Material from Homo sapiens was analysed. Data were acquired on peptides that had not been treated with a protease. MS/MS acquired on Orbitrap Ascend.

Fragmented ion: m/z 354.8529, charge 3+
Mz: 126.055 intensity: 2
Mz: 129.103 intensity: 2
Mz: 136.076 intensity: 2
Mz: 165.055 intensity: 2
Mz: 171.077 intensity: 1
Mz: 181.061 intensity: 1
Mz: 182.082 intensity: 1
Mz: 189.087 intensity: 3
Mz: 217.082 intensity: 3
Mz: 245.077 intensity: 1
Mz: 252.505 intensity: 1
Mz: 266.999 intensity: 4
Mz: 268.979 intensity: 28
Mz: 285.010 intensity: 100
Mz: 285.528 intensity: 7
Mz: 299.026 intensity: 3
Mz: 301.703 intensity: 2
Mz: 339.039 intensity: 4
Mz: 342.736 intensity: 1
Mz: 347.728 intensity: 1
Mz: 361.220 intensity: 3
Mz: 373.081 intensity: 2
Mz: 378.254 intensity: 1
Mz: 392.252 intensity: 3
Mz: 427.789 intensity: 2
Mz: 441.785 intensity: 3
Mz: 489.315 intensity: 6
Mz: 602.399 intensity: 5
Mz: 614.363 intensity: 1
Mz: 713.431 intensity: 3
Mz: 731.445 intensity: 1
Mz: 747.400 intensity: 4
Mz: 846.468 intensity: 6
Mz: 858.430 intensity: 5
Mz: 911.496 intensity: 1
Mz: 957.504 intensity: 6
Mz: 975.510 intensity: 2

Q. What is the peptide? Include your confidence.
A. SEDELKRSV (prob. 0.99)

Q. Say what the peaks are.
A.
m/z 189.09: a2
m/z 217.08: b2
m/z 301.70: y5++
m/z 361.22: y3
m/z 489.32: y4
m/z 602.40: y5
m/z 713.43: y6-H2O
m/z 731.45: y6
m/z 846.47: y7
m/z 858.43: b7
m/z 957.50: y8-H2O
m/z 975.51: y8

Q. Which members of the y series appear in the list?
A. y3, y4, y5, y6, y7 and y8.

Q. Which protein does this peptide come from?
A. Ubiquitin carboxyl-terminal hydrolase 37 (USP37, Q86T82), residues 652 to 660.

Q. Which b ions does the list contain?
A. b2 and b7.

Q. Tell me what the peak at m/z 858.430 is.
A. That peak, m/z 858.430, is b7: the first 7 residues (SEDELKR), charge 1+.